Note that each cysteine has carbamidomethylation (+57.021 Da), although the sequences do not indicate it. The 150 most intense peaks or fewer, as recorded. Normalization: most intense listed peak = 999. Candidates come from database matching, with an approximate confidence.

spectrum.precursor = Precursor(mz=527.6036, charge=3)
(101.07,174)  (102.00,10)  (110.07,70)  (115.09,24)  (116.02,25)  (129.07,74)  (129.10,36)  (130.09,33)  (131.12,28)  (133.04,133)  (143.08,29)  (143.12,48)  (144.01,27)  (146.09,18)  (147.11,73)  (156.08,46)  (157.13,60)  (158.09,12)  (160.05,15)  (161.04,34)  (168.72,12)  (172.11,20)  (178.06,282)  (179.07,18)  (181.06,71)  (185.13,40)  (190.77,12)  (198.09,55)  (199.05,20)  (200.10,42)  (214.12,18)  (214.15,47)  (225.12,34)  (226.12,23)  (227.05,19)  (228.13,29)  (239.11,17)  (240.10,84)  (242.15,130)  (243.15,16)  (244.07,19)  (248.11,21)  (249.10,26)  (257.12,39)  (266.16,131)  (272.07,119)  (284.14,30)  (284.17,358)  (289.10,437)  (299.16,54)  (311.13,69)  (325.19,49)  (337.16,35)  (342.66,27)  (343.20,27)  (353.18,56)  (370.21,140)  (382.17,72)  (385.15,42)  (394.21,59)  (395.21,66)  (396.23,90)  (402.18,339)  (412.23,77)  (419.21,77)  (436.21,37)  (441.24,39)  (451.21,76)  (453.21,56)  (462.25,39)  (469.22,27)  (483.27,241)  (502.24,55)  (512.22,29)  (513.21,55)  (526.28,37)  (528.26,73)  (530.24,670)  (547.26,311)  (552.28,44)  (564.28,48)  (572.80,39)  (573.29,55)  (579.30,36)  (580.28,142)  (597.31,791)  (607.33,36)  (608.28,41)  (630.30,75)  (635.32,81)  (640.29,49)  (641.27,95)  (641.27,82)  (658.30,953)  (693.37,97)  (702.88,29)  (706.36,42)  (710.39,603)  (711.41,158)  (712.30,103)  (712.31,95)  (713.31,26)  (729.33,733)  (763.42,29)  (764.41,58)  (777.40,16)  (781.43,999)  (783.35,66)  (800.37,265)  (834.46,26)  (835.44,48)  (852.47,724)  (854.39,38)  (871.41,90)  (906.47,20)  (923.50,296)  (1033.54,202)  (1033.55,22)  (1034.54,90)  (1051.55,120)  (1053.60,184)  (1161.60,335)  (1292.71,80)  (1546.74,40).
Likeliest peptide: CQLQQAAALNAQHK
Estimated confidence: near certain, 99%
Elemental formula: C65H109N23O21S; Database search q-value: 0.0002; Neutral mass: 1579.789 Da
Labelled peaks:
| m/z | ion |
|---|---|
| 147.11 | y1 |
| 284.17 | y2 |
| 412.23 | y3 |
| 483.27 | y4 |
| 597.31 | y5 |
| 710.39 | y6 |
| 781.43 | y7 |
| 852.47 | y8 |
| 923.50 | y9 |
| 462.25 | y9²⁺ |
| 1051.55 | y10 |
| 1292.71 | y12 |
| 289.10 | b2 |
| 402.18 | b3 |
| 530.24 | b4 |
| 658.30 | b5 |
| 729.33 | b6 |
| 800.37 | b7 |
| 871.41 | b8 |
| 129.10 | y1-H2O |
| 130.09 | y1-NH3 |
| 266.16 | y2-H2O |
| 395.21 | y3-NH3 |
| 580.28 | y5-NH3 |
| 693.37 | y6-NH3 |
| 764.41 | y7-NH3 |
| 835.44 | y8-NH3 |
| 906.47 | y9-NH3 |
| 272.07 | b2-NH3 |
| 385.15 | b3-NH3 |
| 513.21 | b4-NH3 |
| 640.29 | b5-H2O |
| 641.27 | b5-NH3 |
| 712.31 | b6-NH3 |
| 783.35 | b7-NH3 |
| 133.04 | a1 |
| 502.24 | a4 |
| 630.30 | a5 |
| 115.09 | internal AA-CO |
| 143.08 | internal AA |
| 157.13 | internal AL-CO |
| 172.11 | internal QA-CO |
| 185.13 | internal AL |
| 200.10 | internal QA |
| 214.12 | internal AAA |
| 214.15 | internal QL-CO |
| 228.13 | internal LN |
| 242.15 | internal QL |
| 257.12 | internal QQ |
| 337.16 | internal AQH |
| 370.21 | internal QLQ |
| 441.24 | internal LQQA |
| 451.21 | internal NAQH |
| 101.07 | Q immonium |
| 110.07 | H immonium |
| 243.15 | internal QL iso1 |
| 713.31 | b6-NH3 iso1 |

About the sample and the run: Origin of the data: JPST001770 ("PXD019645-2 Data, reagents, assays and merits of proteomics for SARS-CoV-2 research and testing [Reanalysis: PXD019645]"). Cleaved with trypsin. The peptides were measured on Orbitrap Fusion Lumos.